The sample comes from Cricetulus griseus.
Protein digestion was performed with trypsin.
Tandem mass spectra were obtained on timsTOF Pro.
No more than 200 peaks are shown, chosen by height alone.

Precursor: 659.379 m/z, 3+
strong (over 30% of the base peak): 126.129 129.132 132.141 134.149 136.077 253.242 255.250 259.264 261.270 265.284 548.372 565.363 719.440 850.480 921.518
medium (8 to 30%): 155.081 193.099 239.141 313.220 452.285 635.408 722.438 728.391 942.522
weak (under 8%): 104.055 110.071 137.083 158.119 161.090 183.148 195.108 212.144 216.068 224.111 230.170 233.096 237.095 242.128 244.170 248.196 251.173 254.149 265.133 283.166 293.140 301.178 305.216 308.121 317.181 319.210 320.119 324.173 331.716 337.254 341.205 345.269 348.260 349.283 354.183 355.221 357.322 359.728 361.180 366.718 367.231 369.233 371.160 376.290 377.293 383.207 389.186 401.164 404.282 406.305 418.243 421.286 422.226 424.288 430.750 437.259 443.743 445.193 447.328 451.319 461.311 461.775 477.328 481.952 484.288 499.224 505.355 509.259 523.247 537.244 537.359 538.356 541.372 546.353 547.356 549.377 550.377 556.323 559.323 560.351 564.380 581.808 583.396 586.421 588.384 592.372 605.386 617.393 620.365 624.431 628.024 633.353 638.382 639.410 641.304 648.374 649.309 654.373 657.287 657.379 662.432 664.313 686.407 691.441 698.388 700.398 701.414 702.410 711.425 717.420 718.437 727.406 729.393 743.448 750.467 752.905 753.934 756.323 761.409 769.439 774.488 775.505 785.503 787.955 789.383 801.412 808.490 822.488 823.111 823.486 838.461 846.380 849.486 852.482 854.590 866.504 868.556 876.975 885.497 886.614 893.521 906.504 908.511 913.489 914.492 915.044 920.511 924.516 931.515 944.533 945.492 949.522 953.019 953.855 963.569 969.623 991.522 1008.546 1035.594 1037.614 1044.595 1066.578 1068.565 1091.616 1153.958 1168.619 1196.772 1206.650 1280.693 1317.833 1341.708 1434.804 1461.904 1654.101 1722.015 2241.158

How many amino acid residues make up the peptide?
Residue count: 13.

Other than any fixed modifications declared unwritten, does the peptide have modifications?
Yes. On the peptide: a TMTpro tag on the N-terminus and a TMTpro tag on K13.

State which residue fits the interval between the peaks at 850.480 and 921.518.
Peak-to-peak difference 71.038; matches alanine (A), residue mass 71.037.

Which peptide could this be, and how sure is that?
[TMTpro]-FLPGMAIGYSSPK[TMTpro] (0.99)

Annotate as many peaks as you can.
719.440 b4+, 134.149 reporter ion, 129.132 reporter ion, 132.141 reporter ion, 126.129 reporter ion, 565.363 b2+, 136.077 immonium Y, 548.372 y2+, 921.518 b6+, 850.480 b5+, 452.285 b1+, 635.408 y3+, 722.438 y4+, 942.522 y6+, 451.319 y1+, 822.488 a5+, 1091.616 b8+, 893.521 a6+, 305.216 intact tag, 924.516 y6-H2O+, 104.055 immonium M, 549.377 y2+ M+1, 424.288 a1+, 885.497 y5+, 823.486 a5+ M+1, 617.393 y3-H2O+, 691.441 a4+, 550.377 y2+ M+2, 308.121 internal GYS, 1341.708 b10+

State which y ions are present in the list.
y1, y2, y3, y4, y5 and y6.

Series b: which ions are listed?
b1, b2, b4, b5, b6, b8 and b10.

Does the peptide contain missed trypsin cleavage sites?
No site was missed.

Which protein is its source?
Exosome complex component 10 (H671_2g6267, A0A061IDI5), residues 966 to 978; the same sequence is also encoded elsewhere (other genes: 2).